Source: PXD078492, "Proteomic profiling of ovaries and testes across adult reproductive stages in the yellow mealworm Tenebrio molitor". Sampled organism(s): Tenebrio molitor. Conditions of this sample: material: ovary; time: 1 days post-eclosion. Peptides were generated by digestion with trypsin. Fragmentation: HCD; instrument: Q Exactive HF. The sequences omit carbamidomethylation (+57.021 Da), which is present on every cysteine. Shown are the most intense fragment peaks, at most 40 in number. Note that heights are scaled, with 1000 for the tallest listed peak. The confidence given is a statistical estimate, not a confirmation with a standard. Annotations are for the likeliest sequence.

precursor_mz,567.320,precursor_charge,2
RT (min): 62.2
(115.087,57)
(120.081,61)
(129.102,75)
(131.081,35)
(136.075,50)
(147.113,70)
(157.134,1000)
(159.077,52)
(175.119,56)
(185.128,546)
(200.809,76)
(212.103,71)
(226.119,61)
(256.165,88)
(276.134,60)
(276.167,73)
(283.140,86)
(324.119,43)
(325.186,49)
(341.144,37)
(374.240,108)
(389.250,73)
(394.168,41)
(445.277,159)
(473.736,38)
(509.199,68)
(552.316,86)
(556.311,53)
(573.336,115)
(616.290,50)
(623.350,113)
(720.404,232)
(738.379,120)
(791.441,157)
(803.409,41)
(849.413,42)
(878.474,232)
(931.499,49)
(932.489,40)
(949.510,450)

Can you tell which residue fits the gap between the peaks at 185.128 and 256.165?
Gap: 71.037 | Match: alanine (A) | Residue mass: 71.037

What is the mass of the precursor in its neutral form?
It comes to 1132.625 Da, via (m/z − 1.00728) × 2.

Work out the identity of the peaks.
120.081  F immonium
129.102  y1-H2O
131.081  int(AS-CO)
147.113  y1
157.134  a2
159.077  int(AS)
185.128  b2
256.165  b3
276.134  int(FQ)
325.186  b4-H2O
374.240  y3
445.277  y4
556.311  y5-NH3
573.336  y5
720.404  y6
791.441  y7
878.474  y8
931.499  y9-H2O
932.489  y9-NH3
949.510  y9

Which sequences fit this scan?
AIASAFQANLK (confidence 0.99)

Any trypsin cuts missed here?
Count: 0.

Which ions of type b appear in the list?
b2 and b3.

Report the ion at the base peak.
You are looking at a2 at m/z 157.134, which corresponds to the first 2 residues (AI), charge 1+, minus CO.